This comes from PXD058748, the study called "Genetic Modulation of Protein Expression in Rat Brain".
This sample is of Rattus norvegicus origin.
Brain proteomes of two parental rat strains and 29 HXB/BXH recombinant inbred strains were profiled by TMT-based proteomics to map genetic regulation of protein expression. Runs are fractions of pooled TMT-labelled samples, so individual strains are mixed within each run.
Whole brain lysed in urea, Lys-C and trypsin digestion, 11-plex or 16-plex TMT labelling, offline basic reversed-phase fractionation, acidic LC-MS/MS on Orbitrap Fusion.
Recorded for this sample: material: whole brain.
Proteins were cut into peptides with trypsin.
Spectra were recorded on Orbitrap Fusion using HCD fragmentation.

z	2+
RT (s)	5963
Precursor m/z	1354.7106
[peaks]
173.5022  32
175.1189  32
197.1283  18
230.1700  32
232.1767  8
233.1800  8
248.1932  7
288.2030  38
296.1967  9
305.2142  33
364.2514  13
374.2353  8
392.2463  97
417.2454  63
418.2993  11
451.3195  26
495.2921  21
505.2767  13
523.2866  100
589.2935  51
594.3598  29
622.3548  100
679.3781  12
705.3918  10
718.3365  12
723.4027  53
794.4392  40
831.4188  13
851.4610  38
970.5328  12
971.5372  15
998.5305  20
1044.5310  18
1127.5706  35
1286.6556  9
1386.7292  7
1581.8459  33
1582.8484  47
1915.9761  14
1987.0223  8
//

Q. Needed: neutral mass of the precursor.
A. M = (m/z − 1.00728) × 2 = 2707.407 Da.

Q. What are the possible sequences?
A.
1. [TMTpro]-SMVTAGFEPVVIENVLEGDELR (prob. 99%)

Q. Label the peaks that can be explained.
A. b3 622.3548, b2 523.2866, b1 392.2463, y3 417.2454, b4 723.4027, y5 589.2935, y14 iso1 1582.8484, b5 794.4392, b6 851.4610, y2 288.2030, b8 1127.5706, whole tag 305.2142, y14 1581.8459, y1 175.1189, a3 594.3598, a2 495.2921, b7 998.5305, internal-PV 197.1283, y9 1044.5310, a7 iso1 971.5372, y7 831.4188, b2-H2O 505.2767, a1 364.2514, a7 970.5328, y6 718.3365, b4-H2O 705.3918, y11 1286.6556, internal-PVV 296.1967